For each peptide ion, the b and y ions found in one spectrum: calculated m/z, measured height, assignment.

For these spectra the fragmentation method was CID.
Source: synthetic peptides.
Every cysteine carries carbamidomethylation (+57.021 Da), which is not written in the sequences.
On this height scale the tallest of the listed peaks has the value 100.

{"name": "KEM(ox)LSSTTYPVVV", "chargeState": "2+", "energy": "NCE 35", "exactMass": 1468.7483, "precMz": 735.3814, "mz": [217.15,413.28,518.26,529.25,576.34,577.77,605.30,627.31,676.84,677.39,692.33,778.43,793.38,865.47,894.42,952.50,1057.49,1253.61], "intensity": [5.00,45.00,5.00,2.00,11.00,8.00,7.00,38.99,93.02,64.01,5.00,2.00,5.00,3.00,12.00,3.00,100.00,29.00], "label": ["y_2","y_4","b_4","b_9++","y_5","b_10++","b_5","b_11++","b_12++","y_6","b_6","y_7","b_7","y_8","b_8","y_9","b_9","b_11"]}

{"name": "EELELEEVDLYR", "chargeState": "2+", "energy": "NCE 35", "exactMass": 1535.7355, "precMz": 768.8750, "mz": [259.09,338.18,372.18,451.27,501.22,566.29,583.29,614.30,639.83,665.36,704.35,743.35,794.40,872.39,923.45,971.46,1036.53,1086.48,1165.57,1199.57,1278.66,1362.63], "intensity": [6.00,23.00,11.00,22.00,12.00,89.99,4.00,16.00,15.00,46.00,5.00,20.00,91.02,15.00,100.00,28.00,75.98,13.00,24.00,16.00,15.00,16.00], "label": ["b_2","y_2","b_3","y_3","b_4","y_4","y_9++","b_5","y_10++","y_5","y_11++","b_6","y_6","b_7","y_7","b_8","y_8","b_9","y_9","b_10","y_10","b_11"]}

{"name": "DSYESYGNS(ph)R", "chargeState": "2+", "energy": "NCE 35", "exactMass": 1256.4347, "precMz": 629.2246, "mz": [203.07,338.63,342.12,366.13,446.66,456.16,495.17,513.18,528.20,571.71,582.20,676.25,745.27,763.28,802.29,892.32,916.33,1055.38], "intensity": [2.00,1.00,5.00,9.00,1.00,10.00,37.01,89.99,62.99,52.00,25.00,54.98,22.00,100.00,6.00,31.01,3.00,6.00], "label": ["b_2","y_5++","y_2","b_3","y_7++","y_3","b_4","y_4","y_8++","y_9++","b_5","y_5","b_6","y_6","b_7","y_7","b_8","y_8"]}

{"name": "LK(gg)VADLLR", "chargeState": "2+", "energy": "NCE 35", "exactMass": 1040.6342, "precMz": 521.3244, "mz": [175.12,258.66,288.20,321.18,343.71,356.23,401.29,455.30,464.78,516.31,587.35,641.36,686.42,754.45,867.53], "intensity": [4.00,3.00,4.00,3.00,1.00,21.00,16.00,21.00,28.00,5.00,37.01,8.00,100.00,2.00,4.00], "label": ["y_1","y_4++","y_2","b_5++","y_6++","b_2","y_3","b_3","y_7++","y_4","y_5","b_5","y_6","b_6","b_7"]}

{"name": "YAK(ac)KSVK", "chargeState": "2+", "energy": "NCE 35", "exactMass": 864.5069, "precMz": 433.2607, "mz": [147.11,235.11,246.18,310.67,316.21,333.21,351.73,405.21,461.31,533.31,620.34,631.41,702.45,719.41], "intensity": [7.00,9.00,3.00,2.00,8.00,8.00,12.00,100.00,9.00,2.00,4.00,36.01,11.00,13.00], "label": ["y_1","b_2","y_2","b_5++","y_5++","y_3","y_6++","b_3","y_4","b_4","b_5","y_5","y_6","b_6"]}

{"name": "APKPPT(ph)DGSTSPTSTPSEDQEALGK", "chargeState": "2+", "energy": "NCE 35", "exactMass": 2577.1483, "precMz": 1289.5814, "mz": [388.26,394.24,491.30,517.30,645.36,672.31,760.38,787.34,844.36,889.43,931.39,953.93,967.41,976.46,1031.44,1032.44,1044.44,1073.51,1092.96,1095.96,1119.47,1131.48,1141.49,1174.56,1188.02,1205.54,1216.52,1254.06,1261.59,1362.64,1404.60,1459.69,1505.65,1546.72,1647.77,1689.74,1734.80,1791.82,1818.78,1906.85,1933.81], "intensity": [4.00,2.00,6.00,3.00,29.00,4.00,11.00,33.01,1.00,4.00,2.00,1.00,1.00,3.00,2.00,3.00,5.00,93.99,74.02,2.00,15.00,3.00,83.01,27.00,24.00,87.99,6.00,9.00,12.00,4.00,4.00,46.00,11.00,16.00,12.00,1.00,6.00,100.00,3.00,22.00,21.00], "label": ["y_4","b_4","b_5","y_5","y_6","b_6","y_7","b_7","b_8","y_8","b_9","y_19++","b_19++","y_9","b_20++","b_10","y_20++","y_10","y_21++","b_21++","b_11","b_22++","y_22++","y_11","b_23++","y_23++","b_12","y_24++","y_12","y_13","b_14","y_14","b_15","y_15","y_16","b_17","y_17","y_18","b_18","y_19","b_19"]}

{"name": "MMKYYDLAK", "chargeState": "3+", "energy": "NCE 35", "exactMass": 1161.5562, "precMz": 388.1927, "mz": [147.11,218.15,263.09,331.23,359.16,416.67,446.26,450.74,473.21,508.73,516.27,554.25,609.32,772.39], "intensity": [2.00,2.00,2.00,9.00,3.00,6.00,9.00,36.01,2.00,2.00,100.00,1.00,2.00,10.00], "label": ["y_1","y_2","b_2","y_3","b_5++","b_6++","y_4","y_7++","b_7++","b_8++","y_8++","b_4","y_5","y_6"]}

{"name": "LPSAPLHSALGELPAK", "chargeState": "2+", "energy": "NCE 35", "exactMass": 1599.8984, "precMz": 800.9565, "mz": [298.18,315.20,369.21,428.29,437.74,466.27,494.28,511.79,522.80,557.33,568.33,579.35,587.32,614.35,616.85,643.86,652.37,692.39,695.89,716.41,727.43,744.41,874.48,885.50,987.56,1022.56,1044.58,1135.65,1173.63,1232.70,1286.71,1303.74,1390.77,1454.80], "intensity": [3.00,33.01,11.00,32.01,2.00,3.00,1.00,9.00,3.00,4.00,1.00,8.00,8.00,16.00,50.98,9.00,49.00,5.00,52.00,21.00,18.01,68.99,8.00,42.99,15.00,35.01,10.00,10.00,43.99,100.00,81.01,11.00,18.99,6.00], "label": ["b_3","y_3","b_4","y_4","b_9++","b_5","b_10++","y_10++","b_11++","y_5","y_11++","b_6","b_12++","y_6","y_12++","b_13++","y_13++","b_14++","y_14++","b_7","y_7","y_15++","b_9","y_9","b_10","y_10","b_11","y_11","b_12","y_12","b_13","y_13","y_14","b_15"]}

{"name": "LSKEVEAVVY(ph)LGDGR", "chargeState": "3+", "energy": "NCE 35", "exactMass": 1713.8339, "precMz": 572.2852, "mz": [175.12,201.12,229.63,232.14,259.14,329.22,343.69,347.17,379.21,404.19,428.74,430.19,458.26,478.28,479.72,515.24,517.27,557.33,599.79,629.30,656.33,684.84,686.37,742.36,757.41,760.30,770.87,801.38,856.48,859.37,955.55,958.44,1029.48,1198.58], "intensity": [4.00,3.00,3.00,10.00,2.00,4.00,4.00,12.00,2.00,81.01,24.00,54.00,7.00,34.01,20.00,22.00,28.00,15.00,100.00,3.00,41.99,24.00,10.00,21.00,18.01,40.99,4.00,3.00,37.99,25.00,3.00,2.00,4.00,6.00], "label": ["y_1","b_2","b_4++","y_2","y_5++","b_3","b_6++","y_3","b_7++","y_4","b_8++","y_7++","b_4","b_9++","y_8++","y_9++","y_5","b_5","b_10++","y_11++","b_11++","b_12++","b_6","b_13++","b_7","y_6","b_14++","y_14++","b_8","y_7","b_9","y_8","y_9","b_10"]}

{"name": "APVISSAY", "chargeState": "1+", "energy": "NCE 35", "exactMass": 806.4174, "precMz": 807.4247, "mz": [268.17,340.15,381.25,427.18,468.28,540.27,555.31,626.35,639.33,736.39], "intensity": [6.00,2.00,24.00,3.00,17.00,23.00,21.00,100.00,1.00,3.00], "label": ["b_3","y_3","b_4","y_4","b_5","y_5","b_6","b_7","y_6","y_7"]}

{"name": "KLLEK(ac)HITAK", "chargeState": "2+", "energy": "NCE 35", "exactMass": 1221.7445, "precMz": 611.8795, "mz": [218.15,242.19,285.17,319.20,327.71,355.27,370.23,396.24,432.28,434.75,452.78,484.31,491.29,503.31,538.83,547.83,569.34,654.42,739.45,791.48,868.49,904.56,981.57,1005.61,1076.65,1094.66], "intensity": [9.00,8.00,2.00,28.00,1.00,7.00,3.00,5.00,15.00,3.00,6.00,16.00,28.00,17.00,38.99,100.00,26.00,10.00,46.00,23.00,38.99,49.00,72.02,26.00,28.00,37.99], "label": ["y_2","b_2","y_5++","y_3","b_5++","b_3","y_6++","b_6++","y_4","y_7++","b_7++","b_4","y_8++","b_8++","b_9++","y_9++","y_5","b_5","y_6","b_6","y_7","b_7","y_8","b_8","b_9","y_9"]}

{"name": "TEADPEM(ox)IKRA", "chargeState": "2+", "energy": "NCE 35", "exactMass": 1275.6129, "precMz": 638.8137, "mz": [231.10,246.16,302.13,374.25,382.21,417.16,430.74,487.34,488.25,514.21,523.77,588.29,594.29,790.29,860.47,903.38,975.49,1031.47,1046.53], "intensity": [24.67,5.19,5.19,6.49,1.30,41.55,76.61,2.60,9.09,1.30,35.06,2.60,10.39,1.30,100.00,3.90,3.90,1.30,9.09], "label": ["b_2","y_2","b_3","y_3","y_6++","b_4","y_7++","y_4","y_8++","b_5","y_9++","y_10++","b_10++","b_7","y_7","b_8","y_8","b_9","y_9"]}